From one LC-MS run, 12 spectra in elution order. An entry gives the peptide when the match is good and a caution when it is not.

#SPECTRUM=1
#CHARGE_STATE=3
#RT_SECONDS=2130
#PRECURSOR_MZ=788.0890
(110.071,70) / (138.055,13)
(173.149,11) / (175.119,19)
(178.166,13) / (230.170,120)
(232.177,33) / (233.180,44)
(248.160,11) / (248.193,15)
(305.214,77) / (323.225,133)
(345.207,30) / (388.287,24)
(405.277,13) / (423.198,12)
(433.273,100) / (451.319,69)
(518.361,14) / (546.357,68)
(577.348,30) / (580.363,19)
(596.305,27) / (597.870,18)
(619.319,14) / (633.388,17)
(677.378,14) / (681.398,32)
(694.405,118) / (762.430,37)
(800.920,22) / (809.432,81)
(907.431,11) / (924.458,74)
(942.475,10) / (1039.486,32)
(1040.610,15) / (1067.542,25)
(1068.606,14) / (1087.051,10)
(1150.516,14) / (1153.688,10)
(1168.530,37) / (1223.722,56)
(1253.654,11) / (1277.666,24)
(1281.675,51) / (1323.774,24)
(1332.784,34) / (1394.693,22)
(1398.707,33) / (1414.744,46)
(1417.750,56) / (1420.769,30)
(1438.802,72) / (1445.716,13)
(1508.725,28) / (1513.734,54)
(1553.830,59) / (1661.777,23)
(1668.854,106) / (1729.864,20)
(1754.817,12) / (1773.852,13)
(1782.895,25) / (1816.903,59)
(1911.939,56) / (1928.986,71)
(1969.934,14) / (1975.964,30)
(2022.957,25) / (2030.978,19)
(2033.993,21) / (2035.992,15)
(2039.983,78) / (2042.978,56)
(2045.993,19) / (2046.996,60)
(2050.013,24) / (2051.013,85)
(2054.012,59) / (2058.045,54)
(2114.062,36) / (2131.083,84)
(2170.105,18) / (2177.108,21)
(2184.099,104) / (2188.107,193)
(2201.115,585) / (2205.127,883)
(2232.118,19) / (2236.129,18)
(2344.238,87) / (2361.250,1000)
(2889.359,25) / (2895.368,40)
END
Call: (tmtpro)-QISEK(tmtpro)EDDDNEK(tmtpro), very strong, 99%
Ions assigned:
694.41,y3
1668.85,b9
433.27,b1
809.43,y4
305.21,cleaved tag
924.46,y5
1438.80,b7
451.32,y1
546.36,b2
1553.83,b8
1816.90,y10
1911.94,b11
1168.53,y7
762.43,b4
1039.49,y6
1782.90,b10
1323.77,b6
800.92,y8++
1729.86,y9
580.36,y2
597.87,b5++
633.39,b3
518.36,a2
677.38,y3-NH3
1150.52,y7-H2O
405.28,a1
907.43,y5-NH3

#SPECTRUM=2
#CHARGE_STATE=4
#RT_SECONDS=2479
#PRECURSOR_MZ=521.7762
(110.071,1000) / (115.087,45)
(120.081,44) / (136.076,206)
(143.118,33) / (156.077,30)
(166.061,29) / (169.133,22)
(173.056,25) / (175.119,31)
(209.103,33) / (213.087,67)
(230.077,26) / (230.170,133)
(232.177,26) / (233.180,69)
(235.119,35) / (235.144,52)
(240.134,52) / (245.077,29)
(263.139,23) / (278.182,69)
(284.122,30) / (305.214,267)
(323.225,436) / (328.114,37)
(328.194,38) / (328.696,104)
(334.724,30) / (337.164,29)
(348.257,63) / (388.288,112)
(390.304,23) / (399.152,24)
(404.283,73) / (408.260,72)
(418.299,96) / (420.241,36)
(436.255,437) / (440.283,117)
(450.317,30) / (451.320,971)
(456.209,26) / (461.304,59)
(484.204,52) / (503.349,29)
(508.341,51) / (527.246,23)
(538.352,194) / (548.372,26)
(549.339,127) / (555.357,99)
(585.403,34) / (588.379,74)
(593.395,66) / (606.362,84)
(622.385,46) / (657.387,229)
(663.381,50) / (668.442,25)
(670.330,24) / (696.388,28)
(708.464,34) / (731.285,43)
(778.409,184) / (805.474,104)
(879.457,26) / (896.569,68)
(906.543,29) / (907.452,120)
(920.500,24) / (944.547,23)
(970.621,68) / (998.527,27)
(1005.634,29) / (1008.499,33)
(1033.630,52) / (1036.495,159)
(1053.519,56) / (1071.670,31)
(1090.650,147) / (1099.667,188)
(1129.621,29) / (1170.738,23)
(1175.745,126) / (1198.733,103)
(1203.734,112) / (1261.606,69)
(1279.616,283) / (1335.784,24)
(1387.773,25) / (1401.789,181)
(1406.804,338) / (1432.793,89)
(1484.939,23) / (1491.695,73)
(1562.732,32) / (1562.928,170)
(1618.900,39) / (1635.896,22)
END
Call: MLGGDEEK(tmtpro)DPDAAK(tmtpro), weak, 50%; or other, weak, 50%
Ions assigned:
451.32,y1
1279.62,b9
305.21,cleaved tag
805.47,y5
1491.70,b11
1261.61,b9-H2O
593.40,y3
1562.73,b12
920.50,y6
1335.78,y7-NH3

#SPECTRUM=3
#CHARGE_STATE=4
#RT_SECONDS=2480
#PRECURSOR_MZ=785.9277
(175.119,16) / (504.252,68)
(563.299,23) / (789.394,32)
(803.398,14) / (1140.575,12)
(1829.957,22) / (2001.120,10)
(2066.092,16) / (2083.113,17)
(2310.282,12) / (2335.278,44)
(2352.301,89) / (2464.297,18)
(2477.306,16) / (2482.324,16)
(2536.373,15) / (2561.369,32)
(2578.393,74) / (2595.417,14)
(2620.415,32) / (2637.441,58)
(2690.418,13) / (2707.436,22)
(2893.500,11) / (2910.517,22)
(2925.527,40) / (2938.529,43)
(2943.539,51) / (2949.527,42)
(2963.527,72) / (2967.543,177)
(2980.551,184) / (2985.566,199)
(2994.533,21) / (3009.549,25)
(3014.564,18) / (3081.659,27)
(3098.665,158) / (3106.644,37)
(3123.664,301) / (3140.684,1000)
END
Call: (tmtpro)-EEPELRPRPPRPLESHLAIN(deam)GSANR, strong, 85%; or other, very weak, 15%
Ions assigned:
3140.68,precursor
2352.30,y21
2578.39,y23
504.25,y5
2637.44,b20
2335.28,y21-NH3
2949.53,b24-NH3
789.39,b4
2620.42,b20-NH3
2561.37,y23-NH3
563.30,b2
1829.96,y17
2707.44,y24
2464.30,y22-NH3
2083.11,y19
175.12,y1
2066.09,y19-NH3
803.40,y8
2690.42,y24-NH3
1140.58,y11
2001.12,b14

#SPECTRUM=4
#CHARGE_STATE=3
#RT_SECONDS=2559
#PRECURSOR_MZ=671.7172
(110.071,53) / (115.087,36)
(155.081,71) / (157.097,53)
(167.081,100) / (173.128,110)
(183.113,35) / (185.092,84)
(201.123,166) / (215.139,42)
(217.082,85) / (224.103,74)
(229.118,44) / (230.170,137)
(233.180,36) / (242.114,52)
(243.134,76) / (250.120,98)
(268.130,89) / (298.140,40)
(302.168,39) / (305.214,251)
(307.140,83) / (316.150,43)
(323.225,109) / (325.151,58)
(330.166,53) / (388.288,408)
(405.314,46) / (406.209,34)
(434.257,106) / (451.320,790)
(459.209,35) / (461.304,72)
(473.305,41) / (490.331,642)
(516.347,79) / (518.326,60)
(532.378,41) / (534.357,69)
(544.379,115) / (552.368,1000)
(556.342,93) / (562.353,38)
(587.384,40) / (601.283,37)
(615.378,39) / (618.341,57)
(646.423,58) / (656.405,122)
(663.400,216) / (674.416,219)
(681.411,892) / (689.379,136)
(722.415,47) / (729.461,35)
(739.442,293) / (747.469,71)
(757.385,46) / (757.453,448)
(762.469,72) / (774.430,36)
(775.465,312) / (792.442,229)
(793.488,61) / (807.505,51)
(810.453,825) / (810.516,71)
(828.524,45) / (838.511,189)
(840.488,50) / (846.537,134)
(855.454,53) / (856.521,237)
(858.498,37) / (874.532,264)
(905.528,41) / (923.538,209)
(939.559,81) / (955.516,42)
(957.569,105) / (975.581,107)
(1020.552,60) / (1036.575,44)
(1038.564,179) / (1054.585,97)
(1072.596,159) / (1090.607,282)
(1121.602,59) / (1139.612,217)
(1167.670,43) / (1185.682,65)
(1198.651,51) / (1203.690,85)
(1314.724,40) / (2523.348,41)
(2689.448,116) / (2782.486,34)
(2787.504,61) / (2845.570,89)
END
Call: K(tmtpro)GPSTVTDLEETK(tmtpro), strong, 85%; or (tmtpro)-KGPSTVTDLEETK(tmtpro), very weak, 15%
The peaks do not settle the modification site.
Ions assigned (best match):
552.37,y2
681.41,y3
810.45,y4
451.32,y1
490.33,b2
757.45,b5-H2O
775.47,b5
1090.61,b8
874.53,b6
305.21,cleaved tag
856.52,b6-H2O
792.44,y4-H2O
674.42,b4
1139.61,y7
663.40,y3-H2O
923.54,y5
1038.56,y6
201.12,int. TV
1072.60,b8-H2O
846.54,a6
656.41,b4-H2O
173.13,int. TV-CO
975.58,b7
957.57,b7-H2O
167.08,int. PS-H2O
217.08,int. TD
1203.69,b9
185.09,int. PS
243.13,int. LE
224.10,int. GPS-H2O
155.08,int. GP
747.47,a5
534.36,y2-H2O
1185.68,b9-H2O
1020.55,y6-H2O
1121.60,y7-H2O
646.42,a4
330.17,int. TDL
157.10,int. PS-CO
242.11,int. GPS
405.31,a1
229.12,int. DL
316.15,int. VTD
215.14,int. LE-CO
905.53,y5-H2O
473.31,b2-NH3
587.38,b3
298.14,int. VTD-H2O
1314.72,b10-H2O
601.28,int. PSTVTD
183.11,int. TV-H2O
459.21,int. TDLE

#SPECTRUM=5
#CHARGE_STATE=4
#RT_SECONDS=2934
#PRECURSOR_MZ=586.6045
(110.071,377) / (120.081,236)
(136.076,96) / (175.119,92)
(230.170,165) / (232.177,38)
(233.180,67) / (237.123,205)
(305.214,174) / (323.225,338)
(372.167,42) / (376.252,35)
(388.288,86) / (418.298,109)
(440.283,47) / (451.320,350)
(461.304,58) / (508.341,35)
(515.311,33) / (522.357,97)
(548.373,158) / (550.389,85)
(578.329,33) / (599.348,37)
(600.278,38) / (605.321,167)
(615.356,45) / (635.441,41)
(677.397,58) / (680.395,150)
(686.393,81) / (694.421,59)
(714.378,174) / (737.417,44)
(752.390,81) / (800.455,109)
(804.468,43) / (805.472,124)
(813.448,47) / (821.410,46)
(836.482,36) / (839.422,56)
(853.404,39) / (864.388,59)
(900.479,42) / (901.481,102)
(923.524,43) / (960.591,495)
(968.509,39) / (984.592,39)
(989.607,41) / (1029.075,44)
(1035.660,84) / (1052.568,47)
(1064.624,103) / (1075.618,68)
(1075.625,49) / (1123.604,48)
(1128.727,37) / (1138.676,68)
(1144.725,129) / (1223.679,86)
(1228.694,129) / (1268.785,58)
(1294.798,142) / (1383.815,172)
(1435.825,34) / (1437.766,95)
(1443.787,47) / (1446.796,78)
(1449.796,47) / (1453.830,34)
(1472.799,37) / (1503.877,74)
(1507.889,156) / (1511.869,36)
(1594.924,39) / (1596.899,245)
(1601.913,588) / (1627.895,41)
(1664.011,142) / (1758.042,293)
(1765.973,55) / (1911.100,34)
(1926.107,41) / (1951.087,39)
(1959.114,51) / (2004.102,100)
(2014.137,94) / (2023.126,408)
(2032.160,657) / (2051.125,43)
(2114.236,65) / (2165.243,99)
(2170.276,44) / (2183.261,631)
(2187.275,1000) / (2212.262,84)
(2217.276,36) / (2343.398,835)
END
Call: (tmtpro)-IFDGVK(tmtpro)N(deam)GAQRPK(tmtpro), very strong, 99%
Ions assigned:
2343.40,precursor
960.59,y6
451.32,y1
120.08,imm F
305.21,cleaved tag
1383.82,b7
548.37,y2
680.40,b3
1664.01,y10
418.30,b1
1075.62,y7
1268.79,b6
737.42,b4
1926.11,y12
599.35,b11+++
836.48,b5
1511.87,b9

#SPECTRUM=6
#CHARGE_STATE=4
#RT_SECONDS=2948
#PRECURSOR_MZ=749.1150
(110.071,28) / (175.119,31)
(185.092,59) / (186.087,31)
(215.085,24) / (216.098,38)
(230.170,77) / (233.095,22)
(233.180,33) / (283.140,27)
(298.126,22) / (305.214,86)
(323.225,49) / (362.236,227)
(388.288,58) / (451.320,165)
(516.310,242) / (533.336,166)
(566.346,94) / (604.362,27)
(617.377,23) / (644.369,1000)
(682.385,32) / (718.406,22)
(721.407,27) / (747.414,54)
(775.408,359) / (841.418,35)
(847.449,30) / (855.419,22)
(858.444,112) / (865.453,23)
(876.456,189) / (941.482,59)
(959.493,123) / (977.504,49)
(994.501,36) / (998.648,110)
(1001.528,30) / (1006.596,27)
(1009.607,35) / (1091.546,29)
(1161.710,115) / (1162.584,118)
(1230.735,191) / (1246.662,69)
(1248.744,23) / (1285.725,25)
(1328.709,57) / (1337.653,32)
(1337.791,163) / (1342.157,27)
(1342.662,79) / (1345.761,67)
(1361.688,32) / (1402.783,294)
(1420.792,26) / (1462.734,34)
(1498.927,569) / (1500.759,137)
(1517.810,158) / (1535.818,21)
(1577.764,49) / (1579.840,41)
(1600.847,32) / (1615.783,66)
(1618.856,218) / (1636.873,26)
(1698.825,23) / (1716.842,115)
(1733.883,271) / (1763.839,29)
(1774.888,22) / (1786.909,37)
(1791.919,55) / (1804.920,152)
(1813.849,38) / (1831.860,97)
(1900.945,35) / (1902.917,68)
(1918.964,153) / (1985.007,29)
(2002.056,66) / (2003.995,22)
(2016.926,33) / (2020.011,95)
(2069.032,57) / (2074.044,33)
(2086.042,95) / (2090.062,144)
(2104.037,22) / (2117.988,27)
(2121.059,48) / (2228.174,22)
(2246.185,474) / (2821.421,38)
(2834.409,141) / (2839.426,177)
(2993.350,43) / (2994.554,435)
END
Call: (tmtpro)-GPGQMTTNADTDGDS(ph)YK(tmtpro)DK(tmtpro), strong, 90%; or (tmtpro)-GPGQMTTNADT(ph)DGDSYK(tmtpro)DK(tmtpro), very weak, 5%
The peaks do not settle the modification site.
Ions assigned (best match):
644.37,b4
775.41,b5
1402.78,y7-H3PO4
1733.88,y10-H3PO4
516.31,b3
362.24,b1
1618.86,y9-H3PO4
1230.74,y5-H3PO4
876.46,b6
451.32,y1
1517.81,y8-H3PO4
1918.96,y12-H3PO4
1804.92,y11-H3PO4
1500.76,y7
959.49,b7-H2O
1162.58,b9
1716.84,y9
1161.71,y4
858.44,b6-H2O
998.65,y3
1831.86,y10
2020.01,y13-H3PO4
566.35,y2
305.21,cleaved tag
1345.76,y6-H3PO4
1615.78,y8
1328.71,y5
747.41,a5
977.50,b7
2121.06,y14-H3PO4
1813.85,y10-H2O
216.10,int. TN
2016.93,y12
186.09,int. GQ
1091.55,b8
2117.99,y13
283.14,int. PGQ
215.09,int. MT-H2O
1698.83,y9-H2O
233.10,int. MT

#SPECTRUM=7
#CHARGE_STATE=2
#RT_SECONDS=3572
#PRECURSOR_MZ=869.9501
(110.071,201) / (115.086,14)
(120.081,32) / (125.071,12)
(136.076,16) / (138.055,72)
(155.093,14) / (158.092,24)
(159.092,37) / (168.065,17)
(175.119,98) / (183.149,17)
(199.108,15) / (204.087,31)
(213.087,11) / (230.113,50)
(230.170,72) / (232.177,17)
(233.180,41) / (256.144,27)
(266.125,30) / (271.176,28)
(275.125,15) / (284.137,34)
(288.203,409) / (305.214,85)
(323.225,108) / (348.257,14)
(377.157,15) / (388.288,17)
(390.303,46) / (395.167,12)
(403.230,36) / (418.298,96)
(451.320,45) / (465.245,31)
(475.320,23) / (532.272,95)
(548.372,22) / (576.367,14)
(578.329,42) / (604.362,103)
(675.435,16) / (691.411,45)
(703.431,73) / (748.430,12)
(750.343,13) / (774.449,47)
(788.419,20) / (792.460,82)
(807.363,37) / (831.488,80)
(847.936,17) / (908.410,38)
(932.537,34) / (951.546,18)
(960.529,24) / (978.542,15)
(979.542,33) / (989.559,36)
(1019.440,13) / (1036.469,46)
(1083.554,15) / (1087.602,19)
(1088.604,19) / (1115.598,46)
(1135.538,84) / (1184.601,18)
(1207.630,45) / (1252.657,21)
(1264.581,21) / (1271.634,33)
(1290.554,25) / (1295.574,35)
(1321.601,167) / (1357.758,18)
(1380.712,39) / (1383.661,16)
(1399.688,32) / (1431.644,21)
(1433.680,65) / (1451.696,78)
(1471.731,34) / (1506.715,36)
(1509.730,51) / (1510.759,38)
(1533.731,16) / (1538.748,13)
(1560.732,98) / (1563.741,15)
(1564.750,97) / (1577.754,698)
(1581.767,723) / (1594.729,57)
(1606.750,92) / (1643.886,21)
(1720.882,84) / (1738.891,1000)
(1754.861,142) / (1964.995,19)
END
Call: (tmtpro)-LGEVQTGW(diox)EDLR, strong, 90%
Ions assigned:
1738.89,precursor
288.20,y2
1321.60,y11
604.36,b3
175.12,y1
418.30,b1
532.27,y4
305.21,cleaved tag
1135.54,y9
831.49,b5
1451.70,b10
703.43,b4
1433.68,b10-H2O
390.30,a1
1036.47,y8
1207.63,b8
908.41,y7
159.09,imm W
807.36,y6
403.23,y3
989.56,b7
932.54,b6
271.18,y2-NH3
158.09,y1-NH3
475.32,b2
1264.58,y10
675.44,a4
576.37,a3
1019.44,y8-NH3
750.34,y5

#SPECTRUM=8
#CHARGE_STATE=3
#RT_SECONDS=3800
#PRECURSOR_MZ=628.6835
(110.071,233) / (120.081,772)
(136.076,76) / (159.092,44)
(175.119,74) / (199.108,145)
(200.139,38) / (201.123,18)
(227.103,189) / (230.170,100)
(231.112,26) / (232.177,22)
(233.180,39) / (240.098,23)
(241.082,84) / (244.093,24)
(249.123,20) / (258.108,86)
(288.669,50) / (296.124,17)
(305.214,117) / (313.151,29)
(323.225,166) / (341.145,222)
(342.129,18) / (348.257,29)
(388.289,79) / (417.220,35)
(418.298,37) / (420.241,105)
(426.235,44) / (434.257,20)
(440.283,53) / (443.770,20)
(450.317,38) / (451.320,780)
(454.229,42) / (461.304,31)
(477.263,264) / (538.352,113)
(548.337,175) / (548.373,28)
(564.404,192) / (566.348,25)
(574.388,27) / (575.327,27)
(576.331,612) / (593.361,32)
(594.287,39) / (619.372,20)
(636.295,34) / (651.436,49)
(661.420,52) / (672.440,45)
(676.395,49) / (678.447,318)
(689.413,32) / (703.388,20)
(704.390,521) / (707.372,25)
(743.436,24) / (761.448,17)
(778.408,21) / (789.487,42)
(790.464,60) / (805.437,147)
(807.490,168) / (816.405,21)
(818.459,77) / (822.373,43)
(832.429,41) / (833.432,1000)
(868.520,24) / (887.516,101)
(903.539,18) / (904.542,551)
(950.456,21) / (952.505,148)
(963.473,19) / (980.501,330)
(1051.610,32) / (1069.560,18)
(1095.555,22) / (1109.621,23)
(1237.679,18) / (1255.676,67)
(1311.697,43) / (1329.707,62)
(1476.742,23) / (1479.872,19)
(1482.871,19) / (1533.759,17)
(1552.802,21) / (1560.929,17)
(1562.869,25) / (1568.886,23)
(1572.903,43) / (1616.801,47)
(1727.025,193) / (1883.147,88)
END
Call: (tmtpro)-N(deam)GVQEFPENIK(tmtpro), very strong, 99%
Ions assigned:
833.43,b5
451.32,y1
120.08,imm F
576.33,b3
904.54,y5
704.39,b4
980.50,b6
678.45,y3
477.26,b2
341.15,int. PEN
564.40,y2
227.10,int. PE
548.34,a3
807.49,y4
952.51,a6
805.44,a5
199.11,int. PE-CO
305.21,cleaved tag
420.24,b1
887.52,y5-NH3
258.11,int. QE
790.46,y4-NH3
661.42,y3-NH3
676.40,a4
454.23,int. PENI
1051.61,y6
244.09,int. EN
240.10,int. QE-H2O
816.41,b5-NH3
443.77,y5-H2O++
963.47,b6-NH3

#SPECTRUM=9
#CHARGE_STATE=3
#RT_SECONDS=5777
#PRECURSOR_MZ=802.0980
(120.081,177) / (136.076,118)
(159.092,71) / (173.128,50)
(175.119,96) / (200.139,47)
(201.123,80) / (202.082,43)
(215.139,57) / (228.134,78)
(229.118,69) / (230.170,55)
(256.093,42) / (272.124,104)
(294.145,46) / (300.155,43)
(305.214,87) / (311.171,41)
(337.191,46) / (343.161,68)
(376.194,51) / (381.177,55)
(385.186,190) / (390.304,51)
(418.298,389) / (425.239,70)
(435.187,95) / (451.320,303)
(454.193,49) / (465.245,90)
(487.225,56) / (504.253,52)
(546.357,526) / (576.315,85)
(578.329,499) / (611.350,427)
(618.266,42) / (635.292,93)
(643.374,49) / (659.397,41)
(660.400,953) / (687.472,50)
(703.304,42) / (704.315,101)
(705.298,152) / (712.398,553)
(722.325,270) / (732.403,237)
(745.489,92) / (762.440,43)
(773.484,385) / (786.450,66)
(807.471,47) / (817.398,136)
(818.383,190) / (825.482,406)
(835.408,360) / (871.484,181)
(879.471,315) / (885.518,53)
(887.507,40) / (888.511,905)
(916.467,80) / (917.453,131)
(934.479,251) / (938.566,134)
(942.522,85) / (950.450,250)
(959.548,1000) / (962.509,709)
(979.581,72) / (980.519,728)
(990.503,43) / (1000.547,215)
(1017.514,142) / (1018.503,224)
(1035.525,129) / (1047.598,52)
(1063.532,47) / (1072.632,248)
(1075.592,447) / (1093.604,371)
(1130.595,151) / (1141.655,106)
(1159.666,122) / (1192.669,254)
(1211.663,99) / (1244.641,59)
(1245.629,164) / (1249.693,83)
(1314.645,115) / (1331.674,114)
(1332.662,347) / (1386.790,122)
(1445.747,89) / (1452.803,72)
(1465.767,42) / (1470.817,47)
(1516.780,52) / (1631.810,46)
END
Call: none found

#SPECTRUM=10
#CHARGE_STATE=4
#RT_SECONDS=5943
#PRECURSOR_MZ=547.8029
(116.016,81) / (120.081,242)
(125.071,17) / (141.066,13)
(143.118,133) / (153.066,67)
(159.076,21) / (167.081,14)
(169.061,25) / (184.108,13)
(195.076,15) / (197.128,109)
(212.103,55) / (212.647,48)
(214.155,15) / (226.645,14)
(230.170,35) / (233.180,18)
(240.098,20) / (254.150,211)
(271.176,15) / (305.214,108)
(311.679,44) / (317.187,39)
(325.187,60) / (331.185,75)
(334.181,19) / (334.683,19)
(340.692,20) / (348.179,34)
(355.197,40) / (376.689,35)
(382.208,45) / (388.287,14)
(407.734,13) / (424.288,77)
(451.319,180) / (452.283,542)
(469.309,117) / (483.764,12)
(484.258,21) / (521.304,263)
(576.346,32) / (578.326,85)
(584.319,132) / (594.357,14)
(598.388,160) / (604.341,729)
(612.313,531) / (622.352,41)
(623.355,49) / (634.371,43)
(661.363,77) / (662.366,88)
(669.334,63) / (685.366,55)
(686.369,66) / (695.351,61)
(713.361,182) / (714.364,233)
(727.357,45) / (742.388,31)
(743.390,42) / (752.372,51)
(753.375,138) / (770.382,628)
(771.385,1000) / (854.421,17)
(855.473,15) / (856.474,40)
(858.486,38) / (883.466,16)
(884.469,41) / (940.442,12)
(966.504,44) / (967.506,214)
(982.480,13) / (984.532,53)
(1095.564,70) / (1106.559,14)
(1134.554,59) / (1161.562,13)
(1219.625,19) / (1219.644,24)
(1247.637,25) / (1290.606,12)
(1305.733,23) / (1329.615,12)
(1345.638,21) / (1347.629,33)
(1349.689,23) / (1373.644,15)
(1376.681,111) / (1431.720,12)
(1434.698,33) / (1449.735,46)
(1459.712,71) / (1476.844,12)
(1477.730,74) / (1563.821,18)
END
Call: no peptide assigned

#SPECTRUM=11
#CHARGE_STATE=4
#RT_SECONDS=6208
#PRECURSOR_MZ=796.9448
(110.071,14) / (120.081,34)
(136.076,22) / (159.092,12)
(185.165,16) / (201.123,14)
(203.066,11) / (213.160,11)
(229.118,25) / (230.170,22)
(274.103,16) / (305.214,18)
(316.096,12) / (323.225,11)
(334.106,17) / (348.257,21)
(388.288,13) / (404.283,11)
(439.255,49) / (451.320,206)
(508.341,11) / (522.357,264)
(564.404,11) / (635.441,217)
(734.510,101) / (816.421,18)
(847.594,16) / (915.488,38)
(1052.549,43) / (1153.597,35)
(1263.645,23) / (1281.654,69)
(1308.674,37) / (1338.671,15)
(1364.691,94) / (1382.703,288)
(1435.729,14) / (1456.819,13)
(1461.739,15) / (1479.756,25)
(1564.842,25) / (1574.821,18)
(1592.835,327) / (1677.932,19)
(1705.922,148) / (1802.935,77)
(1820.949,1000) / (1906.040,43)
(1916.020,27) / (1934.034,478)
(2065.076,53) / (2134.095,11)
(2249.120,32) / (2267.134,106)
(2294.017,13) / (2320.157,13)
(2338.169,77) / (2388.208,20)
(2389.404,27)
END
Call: (tmtpro)-SFYNVHTQTPLLDLMSDALVLAK(tmtpro), very strong, 99%
Ions assigned:
1820.95,b13
1934.03,b14
1592.84,b11
1382.70,b9
522.36,y2
635.44,y3
451.32,y1
1705.92,b12
2267.13,b17
734.51,y4
1364.69,b9-H2O
1802.94,b13-H2O
2338.17,b18
1281.65,b8
2065.08,b15
439.26,int. PLLD
1052.55,b6
1906.04,a14
915.49,b5
1153.60,b7
120.08,imm F
2249.12,b17-H2O
1916.02,b14-H2O
229.12,int. LD
1479.76,b10
1564.84,a11
1263.65,b8-H2O
136.08,imm Y
1677.93,a12
305.21,cleaved tag
816.42,b4
1574.82,b11-H2O
334.11,int. MSD
847.59,y5
185.17,int. LV-CO
274.10,int. SDA
1461.74,b10-H2O
201.12,int. LD-CO
110.07,imm H
2320.16,b18-H2O
316.10,int. MSD-H2O
2134.10,b16-H2O
213.16,int. LV
203.07,int. SD

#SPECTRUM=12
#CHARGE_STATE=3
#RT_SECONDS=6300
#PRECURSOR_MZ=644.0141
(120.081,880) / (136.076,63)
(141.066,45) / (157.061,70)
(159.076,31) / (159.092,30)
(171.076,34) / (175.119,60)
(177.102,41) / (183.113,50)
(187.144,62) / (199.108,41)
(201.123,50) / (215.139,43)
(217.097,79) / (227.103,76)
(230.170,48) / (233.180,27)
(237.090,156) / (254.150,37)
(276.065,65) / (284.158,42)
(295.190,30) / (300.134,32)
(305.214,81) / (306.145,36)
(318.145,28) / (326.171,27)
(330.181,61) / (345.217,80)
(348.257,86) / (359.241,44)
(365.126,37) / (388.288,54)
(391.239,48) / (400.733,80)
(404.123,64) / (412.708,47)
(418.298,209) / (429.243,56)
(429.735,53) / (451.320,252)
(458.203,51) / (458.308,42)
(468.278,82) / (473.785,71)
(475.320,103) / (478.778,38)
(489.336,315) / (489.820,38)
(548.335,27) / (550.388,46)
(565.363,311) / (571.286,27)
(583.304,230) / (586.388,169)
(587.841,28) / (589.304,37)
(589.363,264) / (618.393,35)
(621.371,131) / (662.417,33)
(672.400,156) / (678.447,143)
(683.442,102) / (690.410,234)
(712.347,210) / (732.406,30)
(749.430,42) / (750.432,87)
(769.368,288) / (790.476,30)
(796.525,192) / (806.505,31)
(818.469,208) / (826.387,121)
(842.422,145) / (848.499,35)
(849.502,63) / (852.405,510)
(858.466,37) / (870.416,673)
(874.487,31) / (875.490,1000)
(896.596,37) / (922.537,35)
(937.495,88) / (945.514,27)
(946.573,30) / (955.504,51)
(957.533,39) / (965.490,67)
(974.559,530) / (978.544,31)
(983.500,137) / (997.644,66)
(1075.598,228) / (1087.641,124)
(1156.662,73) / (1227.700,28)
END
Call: (tmtpro)-LGNTQGVISAFSTIMS, very strong, 99%
Ions assigned:
875.49,b6
120.08,imm F
974.56,b7
589.36,b3
690.41,b4
418.30,b1
818.47,b5
672.40,b4-H2O
237.09,y2
1087.64,b8
475.32,b2
305.21,cleaved tag
1156.66,b9-H2O
957.53,b7-NH3
858.47,b6-NH3
306.15,int. SAF
662.42,a4
790.48,a5
1227.70,b10-H2O

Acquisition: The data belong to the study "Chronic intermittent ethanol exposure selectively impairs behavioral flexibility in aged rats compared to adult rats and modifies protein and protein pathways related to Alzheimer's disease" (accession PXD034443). The sample analysed here came from Rattus norvegicus. The proteins underwent trypsin digestion. Spectra from Q Exactive HF.